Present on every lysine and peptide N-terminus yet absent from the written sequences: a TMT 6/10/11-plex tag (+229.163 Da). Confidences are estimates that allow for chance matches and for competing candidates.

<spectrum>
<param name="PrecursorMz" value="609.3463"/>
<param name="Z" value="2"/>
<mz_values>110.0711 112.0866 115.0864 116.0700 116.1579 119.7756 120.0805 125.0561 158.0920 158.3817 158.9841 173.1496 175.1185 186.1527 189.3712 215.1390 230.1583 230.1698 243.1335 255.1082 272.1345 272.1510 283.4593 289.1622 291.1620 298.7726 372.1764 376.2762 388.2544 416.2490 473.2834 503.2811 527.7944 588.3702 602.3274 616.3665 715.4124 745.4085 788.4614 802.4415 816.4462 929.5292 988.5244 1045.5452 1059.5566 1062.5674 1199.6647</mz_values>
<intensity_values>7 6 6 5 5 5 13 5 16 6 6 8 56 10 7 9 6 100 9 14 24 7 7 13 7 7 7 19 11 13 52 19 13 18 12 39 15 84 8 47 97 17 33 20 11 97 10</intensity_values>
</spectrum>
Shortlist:
#1 WSLEALNR (secure)
Mods: only the fixed ones | Formula: C52[13C]4H89N14[15N]O15 | Precursor error: +1.1 ppm | Bonds covered: 7 of 7 | Taxon: Canis lupus | Neutral mass: 1216.678 Da | Order not shown by the fragments: none
Peak identities: y(1) at 175.12; y(2) at 289.16; y(4) at 473.28; y(5) at 602.33; y(6) at 715.41; y(7) at 802.44; b(1) at 416.25; b(2) at 503.28; b(3) at 616.37; b(4) at 745.41; b(5) at 816.45; b(6) at 929.53; y(1)-NH3 at 158.09; y(2)-NH3 at 272.13; a(1) at 388.25; a(3) at 588.37; int LE-CO at 215.14; int LE at 243.13; imm(R-NH3) at 112.09; tag ion at 230.17

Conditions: Sample from Canis lupus familiaris. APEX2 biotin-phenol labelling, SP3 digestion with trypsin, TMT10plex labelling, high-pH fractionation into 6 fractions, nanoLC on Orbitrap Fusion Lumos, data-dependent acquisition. Sample details: strain: MDCK-II. Peptides were generated by digestion with trypsin. Acquisition instrument: Orbitrap Fusion Lumos.